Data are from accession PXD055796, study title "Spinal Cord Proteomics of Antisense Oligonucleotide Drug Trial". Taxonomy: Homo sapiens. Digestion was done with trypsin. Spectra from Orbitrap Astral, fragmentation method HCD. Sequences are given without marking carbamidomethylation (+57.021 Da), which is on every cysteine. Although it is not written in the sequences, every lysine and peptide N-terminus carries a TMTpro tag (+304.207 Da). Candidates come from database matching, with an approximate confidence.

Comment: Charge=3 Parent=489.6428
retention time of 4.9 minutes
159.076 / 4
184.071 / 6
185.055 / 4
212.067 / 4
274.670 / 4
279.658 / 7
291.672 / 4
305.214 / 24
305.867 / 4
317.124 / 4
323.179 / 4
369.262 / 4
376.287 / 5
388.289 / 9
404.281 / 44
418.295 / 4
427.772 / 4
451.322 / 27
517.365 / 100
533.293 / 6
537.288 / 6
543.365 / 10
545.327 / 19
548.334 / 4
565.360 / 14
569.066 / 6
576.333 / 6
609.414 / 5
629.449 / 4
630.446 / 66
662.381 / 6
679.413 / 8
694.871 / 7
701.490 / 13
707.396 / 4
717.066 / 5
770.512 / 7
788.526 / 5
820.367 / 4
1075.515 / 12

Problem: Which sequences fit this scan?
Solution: VLIASNNK
Probability correct: 99%
Close rivals: n/a

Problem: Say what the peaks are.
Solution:
int. AS	159.08
y2-NH3++	274.67
intact tag	305.21
a1+	376.29
b1+	404.28
y1+	451.32
b2+	517.37
y2-NH3+	548.33
y2+	565.36
b3+	630.45
y3-NH3+	662.38
y3+	679.41
b4+	701.49
b5-H2O+	770.51
b5+	788.53

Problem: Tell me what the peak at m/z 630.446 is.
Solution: m/z 630.446, ion b3+, the first 3 residues (VLI), charge 1+.

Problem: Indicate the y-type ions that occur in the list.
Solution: y1, y2 and y3.

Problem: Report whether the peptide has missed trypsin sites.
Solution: None.

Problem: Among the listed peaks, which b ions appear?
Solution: b1, b2, b3, b4 and b5.